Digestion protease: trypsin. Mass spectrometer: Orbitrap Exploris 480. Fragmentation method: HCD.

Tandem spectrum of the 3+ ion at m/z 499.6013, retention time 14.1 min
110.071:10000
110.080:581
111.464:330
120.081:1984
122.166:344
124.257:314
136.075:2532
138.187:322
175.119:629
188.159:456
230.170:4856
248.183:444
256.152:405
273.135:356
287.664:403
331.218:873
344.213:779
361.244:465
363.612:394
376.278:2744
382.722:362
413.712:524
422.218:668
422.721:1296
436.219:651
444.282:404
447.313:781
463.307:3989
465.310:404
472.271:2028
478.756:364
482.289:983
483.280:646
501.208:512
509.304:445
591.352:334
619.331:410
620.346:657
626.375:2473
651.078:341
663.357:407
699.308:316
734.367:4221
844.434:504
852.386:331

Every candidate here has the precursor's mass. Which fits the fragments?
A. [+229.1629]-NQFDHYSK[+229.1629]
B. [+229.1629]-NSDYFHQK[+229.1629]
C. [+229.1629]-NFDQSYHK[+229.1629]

A ([+229.1629]-NQFDHYSK[+229.1629]).

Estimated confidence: 0.99
Peak identities: 110.071 is imm(H) | 120.081 is imm(F) | 136.075 is imm(Y) | 230.170 is whole tag | 344.213 is b1 | 376.278 is y1 | 436.219 is b5^2+ | 444.282 is a2 | 463.307 is y2 | 472.271 is b2 | 591.352 is a3 | 619.331 is b3 | 626.375 is y3 | 734.367 is b4